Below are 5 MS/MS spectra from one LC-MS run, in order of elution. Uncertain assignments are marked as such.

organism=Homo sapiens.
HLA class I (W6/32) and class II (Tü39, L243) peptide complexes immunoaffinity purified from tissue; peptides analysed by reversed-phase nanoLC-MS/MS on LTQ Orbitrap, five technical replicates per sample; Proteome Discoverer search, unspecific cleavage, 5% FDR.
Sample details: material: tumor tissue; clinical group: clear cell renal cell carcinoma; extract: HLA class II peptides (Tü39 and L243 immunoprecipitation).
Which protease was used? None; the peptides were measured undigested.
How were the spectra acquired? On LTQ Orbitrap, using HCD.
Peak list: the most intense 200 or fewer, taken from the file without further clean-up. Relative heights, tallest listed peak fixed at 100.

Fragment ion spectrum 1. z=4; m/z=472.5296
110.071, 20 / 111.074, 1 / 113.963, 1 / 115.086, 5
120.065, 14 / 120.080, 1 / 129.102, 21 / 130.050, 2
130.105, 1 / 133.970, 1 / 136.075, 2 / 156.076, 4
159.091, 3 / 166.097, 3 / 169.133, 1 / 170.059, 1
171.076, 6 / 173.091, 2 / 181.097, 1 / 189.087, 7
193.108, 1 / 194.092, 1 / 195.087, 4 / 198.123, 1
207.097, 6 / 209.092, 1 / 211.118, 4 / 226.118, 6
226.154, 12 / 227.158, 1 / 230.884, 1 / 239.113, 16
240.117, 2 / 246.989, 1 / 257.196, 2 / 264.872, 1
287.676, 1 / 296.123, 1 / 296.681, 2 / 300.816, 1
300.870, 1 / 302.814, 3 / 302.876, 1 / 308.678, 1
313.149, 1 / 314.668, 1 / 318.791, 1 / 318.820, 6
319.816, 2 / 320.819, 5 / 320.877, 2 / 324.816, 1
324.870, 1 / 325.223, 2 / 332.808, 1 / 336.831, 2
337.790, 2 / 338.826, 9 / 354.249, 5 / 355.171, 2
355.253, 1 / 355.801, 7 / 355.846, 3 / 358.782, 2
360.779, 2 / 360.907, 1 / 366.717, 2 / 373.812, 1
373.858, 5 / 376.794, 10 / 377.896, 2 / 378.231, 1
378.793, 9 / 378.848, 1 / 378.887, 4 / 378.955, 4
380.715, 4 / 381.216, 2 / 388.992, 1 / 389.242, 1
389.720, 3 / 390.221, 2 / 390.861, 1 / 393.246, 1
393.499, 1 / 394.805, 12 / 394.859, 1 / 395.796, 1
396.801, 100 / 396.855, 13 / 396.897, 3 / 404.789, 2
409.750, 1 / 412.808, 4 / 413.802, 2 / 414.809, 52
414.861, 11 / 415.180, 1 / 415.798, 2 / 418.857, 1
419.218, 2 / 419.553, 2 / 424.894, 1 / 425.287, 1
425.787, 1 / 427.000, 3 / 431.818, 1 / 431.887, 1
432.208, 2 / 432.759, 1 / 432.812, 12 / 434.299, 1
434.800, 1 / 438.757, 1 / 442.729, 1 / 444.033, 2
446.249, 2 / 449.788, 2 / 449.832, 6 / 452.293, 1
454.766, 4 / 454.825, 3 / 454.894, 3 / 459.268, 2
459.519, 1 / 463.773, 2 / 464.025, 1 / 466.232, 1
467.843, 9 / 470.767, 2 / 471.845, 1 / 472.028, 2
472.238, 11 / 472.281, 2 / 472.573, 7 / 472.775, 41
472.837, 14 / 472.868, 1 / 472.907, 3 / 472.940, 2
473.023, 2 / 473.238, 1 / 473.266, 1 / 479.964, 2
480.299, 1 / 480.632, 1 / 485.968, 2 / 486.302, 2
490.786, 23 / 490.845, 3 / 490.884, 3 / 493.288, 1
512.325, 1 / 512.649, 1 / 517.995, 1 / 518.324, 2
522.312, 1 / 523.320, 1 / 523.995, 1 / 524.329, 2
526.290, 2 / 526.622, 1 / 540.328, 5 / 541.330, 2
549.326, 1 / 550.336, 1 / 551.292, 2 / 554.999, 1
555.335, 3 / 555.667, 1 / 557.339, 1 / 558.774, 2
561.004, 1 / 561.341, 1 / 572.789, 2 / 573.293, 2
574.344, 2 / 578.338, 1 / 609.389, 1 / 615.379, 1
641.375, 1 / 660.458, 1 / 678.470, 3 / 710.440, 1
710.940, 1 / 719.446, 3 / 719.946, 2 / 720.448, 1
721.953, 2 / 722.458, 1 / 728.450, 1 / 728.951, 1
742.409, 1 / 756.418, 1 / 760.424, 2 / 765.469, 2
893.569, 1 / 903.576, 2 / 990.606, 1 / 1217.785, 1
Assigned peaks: y1 = 120.065 | y2 = 207.097 | y4 = 432.208 | y7 = 756.418 | y10++ = 555.335 | b2 = 239.113 | b5++ = 296.681 | b5+++ = 198.123 | b6++ = 389.720 | b9+++ = 377.896 | b12++ = 728.450 | b12+++ = 485.968 | b13+++ = 518.324 | b14+++ = 561.004 | y2-H2O = 189.087 | y4-NH3 = 415.180 | b4-H2O = 446.249 | b5-H2O = 574.344 | b5-H2O++ = 287.676 | b6-H2O = 760.424 | b6-H2O++ = 380.715 | b8-H2O++ = 493.288 | b9-H2O++ = 557.339 | b12-H2O++ = 719.446 | a2 = 211.118 | immonium H = 110.071 | immonium W = 159.091 | immonium H isotope = 111.074 | b2 isotope = 240.117 | b9+++ isotope = 378.231 | b6-H2O++ isotope = 381.216 | b6++ isotope = 390.221 | b12+++ isotope = 486.302 | b14+++ isotope = 561.341 | b12-H2O++ isotope = 719.946 | b12-H2O++ 2nd isotope = 720.448 | b12++ isotope = 728.951
Shortlist:
- HTPKKWPKKPKVPQST 0.95
Mass error: +0.1 ppm; Matched intensity: 16%; Bond coverage: 8 of 15; From protein: Ribosomal L1 domain-containing protein 1 (RSL1D1, O76021); Stretches of unproven order: H1-T2, P3-K5, P7-K9, P10-V12

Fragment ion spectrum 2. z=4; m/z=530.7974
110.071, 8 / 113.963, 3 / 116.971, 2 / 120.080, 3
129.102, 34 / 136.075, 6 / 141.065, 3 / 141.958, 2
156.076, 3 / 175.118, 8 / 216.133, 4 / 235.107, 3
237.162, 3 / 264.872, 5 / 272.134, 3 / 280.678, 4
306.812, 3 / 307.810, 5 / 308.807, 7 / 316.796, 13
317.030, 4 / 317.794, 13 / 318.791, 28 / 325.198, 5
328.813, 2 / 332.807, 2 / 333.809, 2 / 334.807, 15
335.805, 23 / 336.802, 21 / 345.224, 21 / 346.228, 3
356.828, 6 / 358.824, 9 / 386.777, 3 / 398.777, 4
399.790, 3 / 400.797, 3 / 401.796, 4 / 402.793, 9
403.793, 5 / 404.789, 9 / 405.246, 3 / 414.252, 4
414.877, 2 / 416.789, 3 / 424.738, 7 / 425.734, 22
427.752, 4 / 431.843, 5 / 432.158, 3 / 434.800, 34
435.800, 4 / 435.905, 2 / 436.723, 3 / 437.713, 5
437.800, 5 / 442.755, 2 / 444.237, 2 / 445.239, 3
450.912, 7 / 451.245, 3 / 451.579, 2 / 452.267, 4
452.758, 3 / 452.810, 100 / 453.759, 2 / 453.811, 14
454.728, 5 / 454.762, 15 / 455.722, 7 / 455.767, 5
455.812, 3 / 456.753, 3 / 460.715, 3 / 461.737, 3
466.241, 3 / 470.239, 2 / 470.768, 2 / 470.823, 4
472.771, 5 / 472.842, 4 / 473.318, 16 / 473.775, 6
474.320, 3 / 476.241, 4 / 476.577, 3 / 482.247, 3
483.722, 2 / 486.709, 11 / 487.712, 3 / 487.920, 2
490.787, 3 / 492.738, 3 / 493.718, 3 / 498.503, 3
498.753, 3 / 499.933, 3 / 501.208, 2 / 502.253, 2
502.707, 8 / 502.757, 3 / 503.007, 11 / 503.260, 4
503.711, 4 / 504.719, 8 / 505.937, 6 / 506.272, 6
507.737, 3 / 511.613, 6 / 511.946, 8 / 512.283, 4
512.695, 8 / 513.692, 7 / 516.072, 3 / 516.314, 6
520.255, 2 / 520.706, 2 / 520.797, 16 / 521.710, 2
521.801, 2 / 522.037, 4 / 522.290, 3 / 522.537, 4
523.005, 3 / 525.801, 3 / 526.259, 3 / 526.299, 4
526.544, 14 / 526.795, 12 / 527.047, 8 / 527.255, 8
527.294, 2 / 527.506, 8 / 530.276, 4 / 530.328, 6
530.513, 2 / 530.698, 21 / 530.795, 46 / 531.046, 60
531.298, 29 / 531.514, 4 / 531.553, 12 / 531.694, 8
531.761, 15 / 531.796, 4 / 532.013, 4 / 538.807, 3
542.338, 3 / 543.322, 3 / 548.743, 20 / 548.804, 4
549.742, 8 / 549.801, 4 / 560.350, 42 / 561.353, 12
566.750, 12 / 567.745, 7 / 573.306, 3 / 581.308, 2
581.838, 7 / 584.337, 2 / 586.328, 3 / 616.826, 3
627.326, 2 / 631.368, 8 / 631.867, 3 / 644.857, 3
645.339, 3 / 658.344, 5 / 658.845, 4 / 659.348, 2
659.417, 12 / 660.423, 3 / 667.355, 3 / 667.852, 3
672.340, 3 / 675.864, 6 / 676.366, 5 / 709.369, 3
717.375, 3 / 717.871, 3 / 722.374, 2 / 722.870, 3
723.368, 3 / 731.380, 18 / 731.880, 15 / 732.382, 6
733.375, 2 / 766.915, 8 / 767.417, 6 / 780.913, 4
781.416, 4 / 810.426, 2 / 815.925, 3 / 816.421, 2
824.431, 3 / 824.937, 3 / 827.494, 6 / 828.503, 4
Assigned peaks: y1 = 175.118 | y3 = 345.224 | y4 = 473.318 | y4++ = 237.162 | y5 = 560.350 | y5++ = 280.678 | y6 = 659.417 | b7++ = 460.715 | b9++ = 581.308 | b10++ = 616.826 | b11++ = 667.355 | b11+++ = 445.239 | b12++ = 731.380 | b12+++ = 487.920 | b13++ = 780.913 | b14++ = 824.431 | y5-H2O = 542.338 | y5-NH3 = 543.322 | b11-H2O++ = 658.344 | b12-H2O++ = 722.374 | b12-NH3++ = 722.870 | p-NH3++++ = 526.544 | p++++ = 530.795 | immonium Y = 136.075 | y3 isotope = 346.228 | y4 isotope = 474.320 | p-NH3++++ isotope = 526.795 | p-NH3++++ 2nd isotope = 527.047 | p-NH3++++ 3rd isotope = 527.294 | p++++ isotope = 531.046 | p++++ 2nd isotope = 531.298 | p++++ 3rd isotope = 531.553 | y5 isotope = 561.353 | b11-H2O++ isotope = 658.845 | b11-H2O++ 2nd isotope = 659.348 | y6 isotope = 660.423 | b11++ isotope = 667.852 | b12-NH3++ isotope = 723.368 | b12++ isotope = 731.880 | b12++ 2nd isotope = 732.382 | b13++ isotope = 781.416 | b14++ isotope = 824.937
Shortlist:
- NSNRYERLKATQVSKGIR 0.90
Mass error: -0.3 ppm; Matched intensity: 29%; Bond coverage: 9 of 17; From protein: Gelsolin (GSN, P06396); Stretches of unproven order: N1-R7, L8-K9, G16-I17

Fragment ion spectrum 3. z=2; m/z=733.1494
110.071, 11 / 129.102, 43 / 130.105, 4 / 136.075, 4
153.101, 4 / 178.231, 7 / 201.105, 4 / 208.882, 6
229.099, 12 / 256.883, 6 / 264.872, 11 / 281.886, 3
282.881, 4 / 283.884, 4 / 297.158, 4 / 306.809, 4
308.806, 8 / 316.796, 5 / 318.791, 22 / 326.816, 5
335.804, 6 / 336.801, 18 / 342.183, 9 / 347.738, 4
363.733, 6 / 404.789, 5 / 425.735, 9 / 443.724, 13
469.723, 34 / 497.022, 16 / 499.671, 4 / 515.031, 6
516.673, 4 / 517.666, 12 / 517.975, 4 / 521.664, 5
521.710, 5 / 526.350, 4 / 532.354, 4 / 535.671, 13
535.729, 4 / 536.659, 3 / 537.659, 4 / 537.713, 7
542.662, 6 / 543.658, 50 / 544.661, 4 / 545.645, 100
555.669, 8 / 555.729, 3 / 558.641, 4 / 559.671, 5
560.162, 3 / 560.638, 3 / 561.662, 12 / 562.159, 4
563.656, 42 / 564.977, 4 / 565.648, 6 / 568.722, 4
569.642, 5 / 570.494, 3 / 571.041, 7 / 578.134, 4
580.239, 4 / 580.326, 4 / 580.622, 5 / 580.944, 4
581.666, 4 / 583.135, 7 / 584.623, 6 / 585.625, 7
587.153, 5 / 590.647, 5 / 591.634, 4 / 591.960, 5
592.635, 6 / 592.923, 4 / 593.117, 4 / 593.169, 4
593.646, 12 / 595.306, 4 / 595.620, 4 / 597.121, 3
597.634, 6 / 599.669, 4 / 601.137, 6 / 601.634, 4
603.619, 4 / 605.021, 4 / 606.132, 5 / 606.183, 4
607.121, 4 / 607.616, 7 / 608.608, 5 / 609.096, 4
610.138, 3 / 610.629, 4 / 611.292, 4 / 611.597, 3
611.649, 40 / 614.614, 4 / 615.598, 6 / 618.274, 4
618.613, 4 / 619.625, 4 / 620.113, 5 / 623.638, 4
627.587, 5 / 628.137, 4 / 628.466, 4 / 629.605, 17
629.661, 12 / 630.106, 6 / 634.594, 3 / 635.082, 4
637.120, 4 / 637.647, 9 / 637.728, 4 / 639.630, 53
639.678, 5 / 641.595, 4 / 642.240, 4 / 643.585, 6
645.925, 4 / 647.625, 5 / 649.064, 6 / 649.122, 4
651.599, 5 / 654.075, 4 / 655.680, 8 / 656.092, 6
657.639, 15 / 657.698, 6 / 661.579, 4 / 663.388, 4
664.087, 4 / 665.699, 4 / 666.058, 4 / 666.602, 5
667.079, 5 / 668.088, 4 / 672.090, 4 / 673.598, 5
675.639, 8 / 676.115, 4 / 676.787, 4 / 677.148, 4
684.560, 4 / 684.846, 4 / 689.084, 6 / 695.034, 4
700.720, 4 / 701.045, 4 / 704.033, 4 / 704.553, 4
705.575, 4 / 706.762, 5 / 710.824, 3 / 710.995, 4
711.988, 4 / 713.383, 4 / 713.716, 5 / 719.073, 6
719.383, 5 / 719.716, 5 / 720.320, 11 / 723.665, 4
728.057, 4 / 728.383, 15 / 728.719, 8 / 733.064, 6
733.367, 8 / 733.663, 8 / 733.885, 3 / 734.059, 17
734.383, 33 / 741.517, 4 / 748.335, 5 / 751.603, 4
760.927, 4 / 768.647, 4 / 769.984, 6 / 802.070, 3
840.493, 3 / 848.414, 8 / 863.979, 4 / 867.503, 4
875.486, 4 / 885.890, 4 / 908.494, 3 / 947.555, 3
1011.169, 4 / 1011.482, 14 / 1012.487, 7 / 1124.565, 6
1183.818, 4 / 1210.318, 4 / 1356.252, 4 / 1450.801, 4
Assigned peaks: none made
Shortlist: no confident match

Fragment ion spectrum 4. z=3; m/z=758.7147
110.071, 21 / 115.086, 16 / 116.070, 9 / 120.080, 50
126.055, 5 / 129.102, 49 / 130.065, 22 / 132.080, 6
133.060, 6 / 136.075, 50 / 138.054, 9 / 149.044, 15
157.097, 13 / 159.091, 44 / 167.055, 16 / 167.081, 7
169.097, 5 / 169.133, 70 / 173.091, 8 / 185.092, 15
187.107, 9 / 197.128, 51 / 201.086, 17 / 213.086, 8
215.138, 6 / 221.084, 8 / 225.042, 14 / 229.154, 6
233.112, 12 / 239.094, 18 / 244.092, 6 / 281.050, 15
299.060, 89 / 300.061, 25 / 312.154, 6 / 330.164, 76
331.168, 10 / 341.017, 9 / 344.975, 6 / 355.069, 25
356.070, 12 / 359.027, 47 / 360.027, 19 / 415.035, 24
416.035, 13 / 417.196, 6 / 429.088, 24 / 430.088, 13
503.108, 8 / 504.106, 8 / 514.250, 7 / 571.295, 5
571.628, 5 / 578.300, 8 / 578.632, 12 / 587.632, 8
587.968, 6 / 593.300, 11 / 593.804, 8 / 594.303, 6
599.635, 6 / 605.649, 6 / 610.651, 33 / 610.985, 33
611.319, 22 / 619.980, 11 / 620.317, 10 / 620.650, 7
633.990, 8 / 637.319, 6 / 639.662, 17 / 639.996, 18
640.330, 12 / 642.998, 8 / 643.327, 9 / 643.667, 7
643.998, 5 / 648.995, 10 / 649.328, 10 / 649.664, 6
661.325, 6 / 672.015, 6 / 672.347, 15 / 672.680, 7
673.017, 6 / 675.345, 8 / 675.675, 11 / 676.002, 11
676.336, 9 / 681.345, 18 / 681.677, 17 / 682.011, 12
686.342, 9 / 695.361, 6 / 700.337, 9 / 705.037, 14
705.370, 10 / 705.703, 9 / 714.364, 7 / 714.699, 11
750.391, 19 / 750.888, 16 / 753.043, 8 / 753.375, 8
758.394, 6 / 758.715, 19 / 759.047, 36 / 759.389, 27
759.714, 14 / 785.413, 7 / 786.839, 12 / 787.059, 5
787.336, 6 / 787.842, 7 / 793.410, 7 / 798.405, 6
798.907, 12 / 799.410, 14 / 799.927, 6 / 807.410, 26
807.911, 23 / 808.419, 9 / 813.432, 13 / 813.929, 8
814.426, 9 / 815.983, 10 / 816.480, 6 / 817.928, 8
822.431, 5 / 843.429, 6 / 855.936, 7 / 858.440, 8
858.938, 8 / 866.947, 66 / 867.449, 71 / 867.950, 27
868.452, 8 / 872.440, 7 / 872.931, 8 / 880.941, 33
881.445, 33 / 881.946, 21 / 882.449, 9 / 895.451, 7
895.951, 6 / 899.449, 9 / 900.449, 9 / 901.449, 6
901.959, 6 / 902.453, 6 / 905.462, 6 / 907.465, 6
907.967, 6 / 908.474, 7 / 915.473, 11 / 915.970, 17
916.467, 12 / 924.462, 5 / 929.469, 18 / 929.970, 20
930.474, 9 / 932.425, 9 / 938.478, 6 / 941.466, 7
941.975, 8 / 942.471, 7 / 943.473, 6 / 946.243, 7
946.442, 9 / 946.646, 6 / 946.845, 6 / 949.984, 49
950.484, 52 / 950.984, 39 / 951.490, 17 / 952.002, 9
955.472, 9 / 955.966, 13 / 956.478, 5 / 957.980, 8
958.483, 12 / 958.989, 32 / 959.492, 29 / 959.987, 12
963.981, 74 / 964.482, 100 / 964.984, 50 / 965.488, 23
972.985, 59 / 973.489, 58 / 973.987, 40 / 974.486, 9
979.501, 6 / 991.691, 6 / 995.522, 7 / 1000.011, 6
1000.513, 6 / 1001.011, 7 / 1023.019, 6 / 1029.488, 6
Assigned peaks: y2 = 233.112 | y3 = 330.164 | y4 = 417.196 | y5 = 514.250 | b5 = 700.337 | b7 = 900.449 | b8 = 1029.488 | b9++ = 593.300 | b10++ = 686.342 | b11++ = 750.391 | b12++ = 807.410 | b13++ = 880.941 | b14++ = 929.469 | b15++ = 972.985 | y3-H2O = 312.154 | b12-H2O++ = 798.405 | b13-NH3++ = 872.440 | b15-H2O++ = 963.981 | b15-NH3++ = 964.482 | a5 = 672.347 | p-NH3+++ = 753.043 | p+++ = 758.715 | immonium F = 120.080 | immonium W = 159.091 | y3 isotope = 331.168 | b9++ isotope = 593.804 | b9++ 2nd isotope = 594.303 | b11++ isotope = 750.888 | p-NH3+++ isotope = 753.375 | p+++ isotope = 759.047 | b12++ isotope = 807.911 | b12++ 2nd isotope = 808.419 | b13++ isotope = 881.445 | b13++ 2nd isotope = 881.946 | b13++ 3rd isotope = 882.449 | b7 isotope = 901.449 | b7 2nd isotope = 902.453 | b14++ isotope = 929.970 | b14++ 2nd isotope = 930.474 | b15-NH3++ isotope = 964.984 | b15-NH3++ 2nd isotope = 965.488 | b15++ isotope = 973.489 | b15++ 2nd isotope = 973.987 | b15++ 3rd isotope = 974.486
Shortlist:
- WDRELISERWKNFPSPVD 0.99
Mass error: -0.3 ppm; Matched intensity: 32%; Bond coverage: 11 of 17; From protein: Hemopexin (HPX, P02790); Stretches of unproven order: W1-L5, I6-S7, V17-D18

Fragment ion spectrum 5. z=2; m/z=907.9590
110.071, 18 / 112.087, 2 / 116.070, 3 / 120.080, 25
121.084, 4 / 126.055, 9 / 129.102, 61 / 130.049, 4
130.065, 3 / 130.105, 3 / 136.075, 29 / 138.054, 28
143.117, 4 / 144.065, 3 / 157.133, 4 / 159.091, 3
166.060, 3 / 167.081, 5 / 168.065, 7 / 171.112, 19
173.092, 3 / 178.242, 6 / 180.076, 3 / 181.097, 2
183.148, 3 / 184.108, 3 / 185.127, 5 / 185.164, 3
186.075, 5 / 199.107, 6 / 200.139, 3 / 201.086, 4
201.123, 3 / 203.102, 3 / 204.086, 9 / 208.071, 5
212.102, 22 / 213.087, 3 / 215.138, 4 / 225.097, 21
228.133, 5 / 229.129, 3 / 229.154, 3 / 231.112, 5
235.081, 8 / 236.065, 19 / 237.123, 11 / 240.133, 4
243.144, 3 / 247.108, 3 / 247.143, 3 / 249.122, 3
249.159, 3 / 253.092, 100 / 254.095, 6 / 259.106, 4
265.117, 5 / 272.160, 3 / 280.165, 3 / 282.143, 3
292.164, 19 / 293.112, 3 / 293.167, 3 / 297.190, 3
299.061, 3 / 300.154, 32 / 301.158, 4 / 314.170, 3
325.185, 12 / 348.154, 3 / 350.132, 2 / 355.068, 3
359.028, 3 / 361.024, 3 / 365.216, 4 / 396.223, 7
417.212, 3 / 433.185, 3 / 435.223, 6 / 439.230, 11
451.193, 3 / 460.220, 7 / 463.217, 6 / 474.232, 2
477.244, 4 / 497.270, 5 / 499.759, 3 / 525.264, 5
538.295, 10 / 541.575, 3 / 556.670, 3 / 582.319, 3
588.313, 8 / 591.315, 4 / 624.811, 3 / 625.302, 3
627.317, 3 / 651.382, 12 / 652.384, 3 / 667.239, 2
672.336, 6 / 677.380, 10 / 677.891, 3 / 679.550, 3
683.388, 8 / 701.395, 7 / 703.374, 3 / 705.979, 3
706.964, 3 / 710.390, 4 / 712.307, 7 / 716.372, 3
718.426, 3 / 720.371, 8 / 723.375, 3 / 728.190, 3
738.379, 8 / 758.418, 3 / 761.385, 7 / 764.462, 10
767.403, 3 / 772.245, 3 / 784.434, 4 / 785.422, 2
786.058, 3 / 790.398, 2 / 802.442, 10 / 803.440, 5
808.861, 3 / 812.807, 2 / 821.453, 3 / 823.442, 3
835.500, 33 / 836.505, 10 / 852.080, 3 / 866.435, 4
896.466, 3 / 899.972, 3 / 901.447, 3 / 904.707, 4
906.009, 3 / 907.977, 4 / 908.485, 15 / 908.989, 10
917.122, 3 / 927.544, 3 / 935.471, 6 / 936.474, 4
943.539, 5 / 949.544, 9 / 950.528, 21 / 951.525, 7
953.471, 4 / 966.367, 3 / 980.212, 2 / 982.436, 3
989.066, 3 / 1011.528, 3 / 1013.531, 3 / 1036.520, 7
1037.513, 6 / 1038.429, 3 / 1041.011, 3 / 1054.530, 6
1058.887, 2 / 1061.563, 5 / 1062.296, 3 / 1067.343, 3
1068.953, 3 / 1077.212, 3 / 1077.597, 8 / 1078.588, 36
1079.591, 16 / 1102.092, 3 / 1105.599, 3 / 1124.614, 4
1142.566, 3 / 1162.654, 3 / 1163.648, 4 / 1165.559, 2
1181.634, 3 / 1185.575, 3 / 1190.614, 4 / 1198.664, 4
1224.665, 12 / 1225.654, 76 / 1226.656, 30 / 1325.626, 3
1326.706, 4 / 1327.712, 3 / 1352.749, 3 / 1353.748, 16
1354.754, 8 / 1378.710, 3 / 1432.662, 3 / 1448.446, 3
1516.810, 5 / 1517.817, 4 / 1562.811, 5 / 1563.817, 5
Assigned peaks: y2 = 237.123 | y7 = 761.385 | y14 = 1562.811 | b2 = 253.092 | b4 = 451.193 | b6 = 712.307 | b8 = 953.471 | b8++ = 477.244 | b9 = 1054.530 | b12 = 1378.710 | y3-H2O = 348.154 | b2-H2O = 235.081 | b4-H2O = 433.185 | b8-H2O = 935.471 | b9-H2O = 1036.520 | b11-NH3++ = 624.811 | b13-H2O++ = 716.372 | a2 = 225.097 | int LAE = 314.170 | int PNL = 325.185 | int PNLA = 396.223 | int PTFN = 460.220 | int PNLAE = 525.264 | int PTFNK = 588.313 | int PNLAEF = 672.336 | int PTFNKI = 701.395 | immonium H = 110.071 | immonium F = 120.080 | immonium F isotope = 121.084 | b2 isotope = 254.095 | b8-H2O isotope = 936.474 | y14 isotope = 1563.817
Shortlist:
- DHPTFNKITPNLAEFA 0.90
Mass error: +2.0 ppm; Matched intensity: 23%; Bond coverage: 7 of 15; From protein: Alpha-1-antitrypsin (SERPINA1, P01009); Stretches of unproven order: D1-H2, P3-T4, F5-N6, K7-I8, P10-L12, A13-E14, F15-A16